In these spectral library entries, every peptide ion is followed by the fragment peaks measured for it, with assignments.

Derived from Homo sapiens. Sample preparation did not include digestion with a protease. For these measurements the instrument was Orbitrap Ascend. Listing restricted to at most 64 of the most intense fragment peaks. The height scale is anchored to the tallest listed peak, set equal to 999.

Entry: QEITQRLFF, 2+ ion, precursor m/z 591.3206
111.044	60	?
120.081	481	imm(F)
129.102	68	?
133.086	485	?
135.034	44	?
136.076	124	?
152.057	54	?
159.077	62	?
159.092	87	?
166.087	129	y1
173.129	51	?
177.112	166	?
183.149	51	?
187.108	50	?
195.077	51	?
195.123	56	?
199.097	52	?
199.108	47	?
201.124	66	?
205.098	104	?
212.103	90	?
221.085	62	?
227.103	104	?
230.114	75	a2
233.165	46	?
240.098	105	b2-H2O
243.123	74	?
258.109	74	b2
273.112	65	?
277.119	50	?
283.176	72	?
294.183	45	?
315.146	102	?
316.129	101	?
327.202	61	?
333.157	118	?
355.161	238	?
375.133	239	?
407.264	61	?
426.240	46	y3
477.291	86	?
477.781	72	?
478.304	60	?
499.774	51	b8-H2O²⁺
542.227	68	?
542.780	63	?
551.764	52	?
559.250	364	?
582.817	229	?
605.239	73	?
624.253	44	?
710.400	76	y5
739.374	75	b6-NH3
741.381	67	?
753.327	50	?
811.445	350	y6
852.460	147	b7-NH3
924.531	364	y7
954.549	55	?
971.532	53	?
999.522	55	b8-NH3
1016.553	91	b8
1146.600	124	?
1163.624	999	?
ID confidence: 99%